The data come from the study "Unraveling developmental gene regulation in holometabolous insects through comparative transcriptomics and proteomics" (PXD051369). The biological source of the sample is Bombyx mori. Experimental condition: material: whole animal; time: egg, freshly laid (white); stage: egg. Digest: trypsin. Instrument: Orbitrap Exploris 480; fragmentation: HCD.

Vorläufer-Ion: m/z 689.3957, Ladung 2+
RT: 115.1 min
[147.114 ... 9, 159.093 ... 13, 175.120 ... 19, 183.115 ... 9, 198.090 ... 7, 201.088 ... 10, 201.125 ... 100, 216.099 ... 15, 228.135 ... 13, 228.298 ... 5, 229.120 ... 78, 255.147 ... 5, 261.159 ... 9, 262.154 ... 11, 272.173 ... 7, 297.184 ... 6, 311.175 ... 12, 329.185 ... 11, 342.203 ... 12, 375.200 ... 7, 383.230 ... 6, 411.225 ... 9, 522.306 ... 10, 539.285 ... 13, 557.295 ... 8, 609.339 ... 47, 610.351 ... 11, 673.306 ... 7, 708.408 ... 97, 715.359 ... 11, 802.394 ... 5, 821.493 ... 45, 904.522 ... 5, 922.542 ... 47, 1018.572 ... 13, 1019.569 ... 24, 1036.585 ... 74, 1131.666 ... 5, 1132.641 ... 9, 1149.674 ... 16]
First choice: DLLNTIVSFLSR (99%)
Elemental formula: C62H104N16O19 | Calculated mass: 1376.7664 Da | Mass error: +7.6 ppm | Matched intensity: 82% | Backbone bonds with an ion: 9 of 11 | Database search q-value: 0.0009 | From protein: Nuclear migration protein nudC (692957, Q2F5N8) | Organism: Bombyx mori | Order not fixed by the main ion series: D1-L2, F9-L10
Peak annotations: 175.120 y1; 262.154 y2; 522.306 y4; 609.339 y5; 708.408 y6; 821.493 y7; 922.542 y8; 1036.585 y9; 1149.674 y10; 229.120 b2; 342.203 b3; 557.295 b5; 904.522 y8-18; 1018.572 y9-18; 1131.666 y10-18; 1132.641 y10-17; 539.285 b5-18; 201.125 a2; 198.090 int(NT-18); 216.099 int(NT); 228.135 int(LN); 261.159 int(FL); 311.175 int(LNT-18); 329.185 int(LNT)